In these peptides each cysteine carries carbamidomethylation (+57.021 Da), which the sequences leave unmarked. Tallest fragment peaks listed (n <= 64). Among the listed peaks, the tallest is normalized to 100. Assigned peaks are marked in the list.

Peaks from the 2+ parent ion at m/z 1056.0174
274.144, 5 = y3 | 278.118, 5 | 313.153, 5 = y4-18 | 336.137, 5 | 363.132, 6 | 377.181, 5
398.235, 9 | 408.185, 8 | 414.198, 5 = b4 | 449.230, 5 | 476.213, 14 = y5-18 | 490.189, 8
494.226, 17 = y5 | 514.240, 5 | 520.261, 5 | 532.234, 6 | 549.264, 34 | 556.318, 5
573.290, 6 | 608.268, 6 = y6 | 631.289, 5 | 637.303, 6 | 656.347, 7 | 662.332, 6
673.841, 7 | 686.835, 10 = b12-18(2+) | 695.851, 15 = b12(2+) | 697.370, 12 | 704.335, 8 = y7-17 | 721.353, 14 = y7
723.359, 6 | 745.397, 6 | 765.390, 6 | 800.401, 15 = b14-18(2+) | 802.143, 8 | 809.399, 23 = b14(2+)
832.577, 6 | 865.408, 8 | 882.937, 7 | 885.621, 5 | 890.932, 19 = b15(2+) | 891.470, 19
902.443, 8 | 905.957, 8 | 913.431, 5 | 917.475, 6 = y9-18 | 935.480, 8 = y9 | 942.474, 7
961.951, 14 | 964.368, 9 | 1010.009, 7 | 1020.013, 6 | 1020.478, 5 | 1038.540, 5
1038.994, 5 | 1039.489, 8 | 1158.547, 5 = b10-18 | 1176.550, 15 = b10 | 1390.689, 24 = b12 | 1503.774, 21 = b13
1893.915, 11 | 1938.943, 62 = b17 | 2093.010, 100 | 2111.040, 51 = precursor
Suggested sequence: VENALDKDYQTILNYGTPG
How sure: fairly high
Formula: C93H143N23O33
Monoisotopic mass: 2110.0219 Da
Explained intensity: 45%
Bonds covered: 8 of 18
Protein match: Vitamin B12 receptor (CCNA_01826, A0A0H3C7I0)
Location: 621-639
Organism: Caulobacter vibrioides
Cleavage: one end was not made by the enzyme

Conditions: Sample source (organism): Caulobacter vibrioides NA1000. Sample details: strain: NA1000; medium: PYE. Proteins were cut into peptides with trypsin. Note that the instrument was timsTOF Pro.